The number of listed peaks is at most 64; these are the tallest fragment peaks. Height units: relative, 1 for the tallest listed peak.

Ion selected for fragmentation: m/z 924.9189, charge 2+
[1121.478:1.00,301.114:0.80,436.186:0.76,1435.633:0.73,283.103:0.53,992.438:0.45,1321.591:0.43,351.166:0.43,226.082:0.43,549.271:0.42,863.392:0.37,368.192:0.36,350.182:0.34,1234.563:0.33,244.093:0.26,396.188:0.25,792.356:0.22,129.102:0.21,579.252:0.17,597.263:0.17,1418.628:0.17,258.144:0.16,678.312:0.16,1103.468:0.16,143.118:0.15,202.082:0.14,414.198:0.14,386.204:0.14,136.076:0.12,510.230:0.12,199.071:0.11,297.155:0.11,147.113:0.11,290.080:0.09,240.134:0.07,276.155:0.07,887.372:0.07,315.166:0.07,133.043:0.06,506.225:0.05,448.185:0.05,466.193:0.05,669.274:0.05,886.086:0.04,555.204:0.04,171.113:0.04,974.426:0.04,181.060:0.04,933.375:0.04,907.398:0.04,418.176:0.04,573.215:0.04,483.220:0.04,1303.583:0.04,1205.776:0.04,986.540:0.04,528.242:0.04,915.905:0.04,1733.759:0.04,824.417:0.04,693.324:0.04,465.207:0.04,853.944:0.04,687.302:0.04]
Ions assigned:
- y1+, 147.113
- y2+, 276.155
- y3+, 436.186
- y4+, 549.271
- y5+, 678.312
- y6+, 792.356
- y7+, 863.392
- y8+, 992.438
- y9+, 1121.478
- y10+, 1234.563
- y11+, 1321.591
- y12+, 1435.633
- b2+, 244.093
- b3+, 301.114
- b4+, 414.198
- b5+, 528.242
- y1-H2O+, 129.102
- y2-H2O+, 258.144
- y3-H2O+, 418.176
- y8-H2O+, 974.426
- y9-H2O+, 1103.468
- y11-H2O+, 1303.583
- b2-H2O+, 226.082
- b3-H2O+, 283.103
- b4-H2O+, 396.188
- b5-H2O+, 510.230
- b6-H2O+, 597.263
- a4+, 386.204
- precursor-H2O++, 915.905
- internal GI-CO, 143.118
- internal GI, 171.113
- internal NS, 202.082
- internal C(cam)E, 290.080
- internal INS-H2O, 297.155
- internal INS, 315.166
- imm. C(cam), 133.043
Assignment: ENGINSIEEANEIC(cam)EK (very high, 99%)
Molecular formula: C74H121N21O32S; Calculated monoisotopic mass: 1847.8207 Da; Precursor error: +1.4 ppm; Share of listed intensity explained: 78%; Measured neutral mass: 1847.823 Da

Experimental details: Enzymatic digestion was performed using trypsin. Spectrometer: Q Exactive HF.